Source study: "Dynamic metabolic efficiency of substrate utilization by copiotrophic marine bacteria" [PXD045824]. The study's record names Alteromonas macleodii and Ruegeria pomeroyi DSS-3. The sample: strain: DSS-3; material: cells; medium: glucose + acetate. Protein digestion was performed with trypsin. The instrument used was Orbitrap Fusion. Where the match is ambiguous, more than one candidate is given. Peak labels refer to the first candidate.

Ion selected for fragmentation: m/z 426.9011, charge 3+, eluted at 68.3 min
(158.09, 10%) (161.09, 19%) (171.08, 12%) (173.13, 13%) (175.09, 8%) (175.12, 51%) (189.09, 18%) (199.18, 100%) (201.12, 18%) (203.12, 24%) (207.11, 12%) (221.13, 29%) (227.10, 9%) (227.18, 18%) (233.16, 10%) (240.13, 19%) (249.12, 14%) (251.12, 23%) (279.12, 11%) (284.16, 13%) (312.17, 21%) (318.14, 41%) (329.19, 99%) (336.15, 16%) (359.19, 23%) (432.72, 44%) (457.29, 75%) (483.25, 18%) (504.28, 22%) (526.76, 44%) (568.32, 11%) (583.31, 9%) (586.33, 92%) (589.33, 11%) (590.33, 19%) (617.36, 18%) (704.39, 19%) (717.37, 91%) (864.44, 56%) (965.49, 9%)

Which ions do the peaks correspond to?
| m/z | ion |
|---|---|
| 175.12 | y1+ |
| 329.19 | y3+ |
| 457.29 | y4+ |
| 586.33 | y5+ |
| 717.37 | y6+ |
| 359.19 | y6++ |
| 864.44 | y7+ |
| 432.72 | y7++ |
| 965.49 | y8+ |
| 483.25 | y8++ |
| 526.76 | y9++ |
| 583.31 | y10++ |
| 227.18 | b2+ |
| 158.09 | y1-NH3+ |
| 312.17 | y3-NH3+ |
| 568.32 | y5-H2O+ |
| 199.18 | a2+ |
| 161.09 | internal-ST-CO |
| 171.08 | internal-ST-H2O |
| 173.13 | internal-LS-CO |
| 189.09 | internal-ST |
| 201.12 | internal-LS |
| 221.13 | internal-TF-CO |
| 249.12 | internal-TF |
| 251.12 | internal-FM-CO |
| 279.12 | internal-FM |
| 318.14 | internal-STF-H2O |
| 336.15 | internal-STF |

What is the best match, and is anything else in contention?
LLSTFMEKPGR
Probability correct: 0.99

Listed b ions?
b2.

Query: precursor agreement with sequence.
Referenced to the computed m/z of 426.9007, the error is +1.0 ppm.

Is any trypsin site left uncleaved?
Missed cleavages: none.